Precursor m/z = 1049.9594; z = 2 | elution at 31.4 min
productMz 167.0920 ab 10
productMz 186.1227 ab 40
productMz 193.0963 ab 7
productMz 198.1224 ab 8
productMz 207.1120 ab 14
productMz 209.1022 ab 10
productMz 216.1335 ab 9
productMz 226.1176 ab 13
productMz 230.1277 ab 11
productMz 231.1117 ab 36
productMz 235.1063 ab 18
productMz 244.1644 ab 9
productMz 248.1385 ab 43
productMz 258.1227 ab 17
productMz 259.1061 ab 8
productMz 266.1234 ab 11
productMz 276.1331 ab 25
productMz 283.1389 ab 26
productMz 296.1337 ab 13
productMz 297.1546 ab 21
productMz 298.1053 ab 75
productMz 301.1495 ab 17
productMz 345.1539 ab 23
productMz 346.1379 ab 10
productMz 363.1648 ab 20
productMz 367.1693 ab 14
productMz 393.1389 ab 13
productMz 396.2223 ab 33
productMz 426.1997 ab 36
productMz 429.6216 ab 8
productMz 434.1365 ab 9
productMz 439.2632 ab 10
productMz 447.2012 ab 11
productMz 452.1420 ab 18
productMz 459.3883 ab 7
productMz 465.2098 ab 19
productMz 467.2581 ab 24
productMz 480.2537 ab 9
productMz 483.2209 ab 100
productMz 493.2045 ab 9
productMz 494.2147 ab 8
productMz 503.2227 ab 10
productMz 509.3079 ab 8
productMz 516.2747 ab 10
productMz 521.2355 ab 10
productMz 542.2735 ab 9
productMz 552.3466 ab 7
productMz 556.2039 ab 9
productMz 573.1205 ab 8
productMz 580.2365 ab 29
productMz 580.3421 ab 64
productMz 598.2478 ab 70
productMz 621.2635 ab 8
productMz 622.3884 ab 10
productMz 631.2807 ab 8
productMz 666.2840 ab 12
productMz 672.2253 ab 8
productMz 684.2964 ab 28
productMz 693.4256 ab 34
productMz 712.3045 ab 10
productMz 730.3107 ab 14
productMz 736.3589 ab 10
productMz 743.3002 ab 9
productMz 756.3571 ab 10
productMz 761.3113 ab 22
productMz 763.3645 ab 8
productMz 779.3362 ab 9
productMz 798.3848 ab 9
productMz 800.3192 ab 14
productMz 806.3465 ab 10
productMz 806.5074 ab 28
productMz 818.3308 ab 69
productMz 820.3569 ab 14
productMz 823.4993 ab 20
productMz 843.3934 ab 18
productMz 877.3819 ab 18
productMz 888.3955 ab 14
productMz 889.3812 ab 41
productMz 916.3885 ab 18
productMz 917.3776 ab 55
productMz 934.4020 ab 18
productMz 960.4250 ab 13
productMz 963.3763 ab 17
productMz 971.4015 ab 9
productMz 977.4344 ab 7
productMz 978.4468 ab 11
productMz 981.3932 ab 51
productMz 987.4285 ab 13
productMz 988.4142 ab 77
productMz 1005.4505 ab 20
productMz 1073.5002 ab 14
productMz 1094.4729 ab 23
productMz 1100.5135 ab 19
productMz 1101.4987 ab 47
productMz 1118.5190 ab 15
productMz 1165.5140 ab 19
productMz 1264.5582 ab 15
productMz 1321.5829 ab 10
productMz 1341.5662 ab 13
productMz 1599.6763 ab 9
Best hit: QFSFETGHALYGYDGKC[Trioxidation]K, 80%; else something unlisted, 20%
Precursor neutral mass: 2097.904 Da
Matched peaks:
mz,ion
186.1227,internal GK
207.1120,internal FS-CO
209.1022,internal HA
235.1063,internal FS
248.1385,a2
258.1227,b2-H2O
259.1061,b2-NH3
266.1234,internal GHA
276.1331,b2
296.1337,internal TGH
298.1053,y2
301.1495,internal DGK
345.1539,b3-H2O
346.1379,b3-NH3
363.1648,b3
367.1693,internal TGHA
393.1389,internal GYDG
426.1997,y3
452.1420,internal DGKC[Trioxidation]
465.2098,y4-H2O
483.2209,y4
493.2045,b4-NH3
494.2147,b9-H2O++
503.2227,b9++
580.2365,y5-H2O
598.2478,y5
621.2635,b5-H2O
743.3002,y6-H2O
761.3113,y6
779.3362,b7-H2O
800.3192,y7-H2O
818.3308,y7
916.3885,b8-H2O
917.3776,b8-NH3
934.4020,b8
963.3763,y8-H2O
981.3932,y8
987.4285,b9-H2O
988.4142,b9-NH3
1094.4729,y9
1100.5135,b10-H2O
1101.4987,b10-NH3
1118.5190,b10
1165.5140,y10
1264.5582,b11-NH3
1321.5829,b12-NH3
1599.6763,b14-NH3

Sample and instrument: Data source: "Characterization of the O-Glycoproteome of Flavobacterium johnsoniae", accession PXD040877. Sample origin: Flavobacterium johnsoniae UW101. Digestion was done with trypsin. Instrument | Orbitrap Fusion Lumos.